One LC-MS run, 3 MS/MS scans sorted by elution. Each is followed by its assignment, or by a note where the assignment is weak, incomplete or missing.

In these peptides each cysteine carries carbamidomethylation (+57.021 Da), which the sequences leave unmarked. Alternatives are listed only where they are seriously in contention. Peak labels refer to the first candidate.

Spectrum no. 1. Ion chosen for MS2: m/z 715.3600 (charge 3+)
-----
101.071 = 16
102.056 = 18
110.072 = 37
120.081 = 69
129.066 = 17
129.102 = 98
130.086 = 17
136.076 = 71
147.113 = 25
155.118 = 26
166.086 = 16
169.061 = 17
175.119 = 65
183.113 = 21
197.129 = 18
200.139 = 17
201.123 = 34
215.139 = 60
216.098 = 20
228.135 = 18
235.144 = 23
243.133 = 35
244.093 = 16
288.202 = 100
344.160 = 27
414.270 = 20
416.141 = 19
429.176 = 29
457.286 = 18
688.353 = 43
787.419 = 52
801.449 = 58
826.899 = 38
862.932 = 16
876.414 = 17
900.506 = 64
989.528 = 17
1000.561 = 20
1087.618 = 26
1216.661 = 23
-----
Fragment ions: 102.056 is imm E, 175.119 is y1, 215.139 is a2, 243.133 is b2, 288.202 is y2, 801.449 is y7, 862.932 is b16-NH3++, 1000.561 is y9, 1087.618 is y10, 1216.661 is y11
Peptide: IETNENNLESAKGLLDDLR, probability 90%
Modified residues: none
Molecular formula: C89H150N26O35
Share of listed intensity explained: 31%
Precursor neutral mass: 2143.058 Da
Order taken from the database: I1-E2, T3-L8, A11-K12, G13-D17

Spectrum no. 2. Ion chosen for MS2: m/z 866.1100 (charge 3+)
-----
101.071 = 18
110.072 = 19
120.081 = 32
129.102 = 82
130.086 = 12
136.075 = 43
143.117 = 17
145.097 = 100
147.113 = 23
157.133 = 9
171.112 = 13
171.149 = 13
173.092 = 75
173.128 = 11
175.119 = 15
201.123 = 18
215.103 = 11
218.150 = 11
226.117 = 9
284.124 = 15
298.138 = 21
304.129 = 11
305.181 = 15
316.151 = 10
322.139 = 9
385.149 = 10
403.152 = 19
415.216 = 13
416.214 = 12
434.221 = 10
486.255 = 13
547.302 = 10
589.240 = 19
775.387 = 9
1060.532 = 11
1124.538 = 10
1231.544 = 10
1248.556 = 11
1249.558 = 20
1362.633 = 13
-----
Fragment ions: 129.102 is y1-H2O, 130.086 is y1-NH3, 136.075 is imm Y, 143.117 is AV-CO internal, 145.097 is a2, 147.113 is y1, 171.112 is AV internal, 173.092 is b2, 201.123 is y2-NH3, 215.103 is VD internal, 218.150 is y2, 298.138 is DSL-H2O internal, 304.129 is AYS-H2O internal, 305.181 is y3, 316.151 is DSL internal, 322.139 is AYS internal, 415.216 is VDSL internal, 416.214 is y4-H2O, 434.221 is y4, 547.302 is y5, 775.387 is y7, 1231.544 is y11-H2O, 1249.558 is y11, 1362.633 is y12
Peptide: TAVDSLVAYSVKIETN[+0.9840]ENNLESAK, probability 60% / TAVDSLVAYSVKIETNENN[+0.9840]LESAK, probability 10% / TAVDSLVAYSVKIETNEN[+0.9840]NLESAK, probability 10% / TAVDSLVAYSVKIETNENNLESAK via the M+1 peak, probability 5%
Precursor neutral mass: 2595.308 Da

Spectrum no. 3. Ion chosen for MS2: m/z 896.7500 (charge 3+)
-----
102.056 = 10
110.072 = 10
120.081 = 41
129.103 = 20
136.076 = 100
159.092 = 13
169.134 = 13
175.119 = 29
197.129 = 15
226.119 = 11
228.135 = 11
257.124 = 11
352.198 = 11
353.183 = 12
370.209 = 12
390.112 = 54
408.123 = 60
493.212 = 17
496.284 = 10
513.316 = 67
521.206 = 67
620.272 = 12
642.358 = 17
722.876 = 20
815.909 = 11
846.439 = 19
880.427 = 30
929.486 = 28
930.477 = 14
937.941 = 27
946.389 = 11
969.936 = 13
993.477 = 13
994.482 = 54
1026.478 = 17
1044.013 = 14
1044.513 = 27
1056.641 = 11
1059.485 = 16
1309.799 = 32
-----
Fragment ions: 102.056 is imm E, 120.081 is imm F, 136.076 is imm Y, 175.119 is y1, 496.284 is y4-NH3, 513.316 is y4, 642.358 is y5, 846.439 is y7, 929.486 is y8-CH4SO, 937.941 is y16-CH4SO++, 969.936 is y16++, 993.477 is y8, 994.482 is y17-CH4SO++, 1026.478 is y17++, 1044.513 is y9-CH4SO
Peptide: CTYLVLDEADRMLDM[+15.9949]GFEPQIR, probability 90%
Modified residues: oxidation on M15
Molecular formula: C115H182N30O38S3
Share of listed intensity explained: 48%
Precursor neutral mass: 2687.228 Da
Order taken from the database: C1-V5, D7-D14, G16-F17, P19-I21

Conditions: In terms of species, the sample is from Homo sapiens. Experimental condition: material: fibroblast cells; treatment: interleukin 1-beta; extract: nuclear protein fraction; method: data-dependent LC-MS/MS, Q Exactive, label-free. Proteolysis was carried out with trypsin. Fragmentation = HCD.